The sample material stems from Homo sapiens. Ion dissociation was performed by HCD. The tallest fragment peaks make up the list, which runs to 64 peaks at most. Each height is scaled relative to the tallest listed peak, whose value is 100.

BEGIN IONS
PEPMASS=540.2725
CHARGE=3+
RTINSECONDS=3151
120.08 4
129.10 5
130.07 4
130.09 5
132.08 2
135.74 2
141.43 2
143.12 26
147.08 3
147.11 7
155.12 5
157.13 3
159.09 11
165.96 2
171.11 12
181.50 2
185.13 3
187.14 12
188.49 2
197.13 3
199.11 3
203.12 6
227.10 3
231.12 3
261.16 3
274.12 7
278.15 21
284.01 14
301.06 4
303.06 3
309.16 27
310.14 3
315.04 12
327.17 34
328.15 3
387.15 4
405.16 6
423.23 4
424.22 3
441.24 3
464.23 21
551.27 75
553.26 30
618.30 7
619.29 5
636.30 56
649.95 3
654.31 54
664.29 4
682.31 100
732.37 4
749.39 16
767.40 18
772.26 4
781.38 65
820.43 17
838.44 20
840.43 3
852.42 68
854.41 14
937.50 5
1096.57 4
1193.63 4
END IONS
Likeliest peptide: PTQPETIAVMSWMK
ID confidence: confident, 99%
PTMs: none; Formula: C72H115N17O21S2; Mass error: +3.8 ppm; Explained intensity: 81%; Precursor neutral mass: 1617.796 Da; Stretches of unproven order: P1-T2
Annotation:
* 147.11 = y1
* 278.15 = y2
* 464.23 = y3
* 551.27 = y4
* 682.31 = y5
* 781.38 = y6
* 852.42 = y7
* 199.11 = b2
* 327.17 = b3
* 424.22 = b4
* 553.26 = b5
* 654.31 = b6
* 767.40 = b7
* 838.44 = b8
* 937.50 = b9
* 129.10 = y1-H2O
* 130.09 = y1-NH3
* 664.29 = y5-H2O
* 309.16 = b3-H2O
* 310.14 = b3-NH3
* 636.30 = b6-H2O
* 749.39 = b7-H2O
* 820.43 = b8-H2O
* 171.11 = a2
* 157.13 = internal-IA-CO
* 185.13 = internal-IA
* 203.12 = internal-VM-CO
* 231.12 = internal-VM
* 274.12 = internal-SW
* 328.15 = internal-PET
* 387.15 = internal-MSW-H2O
* 405.16 = internal-MSW
* 159.09 = immonium W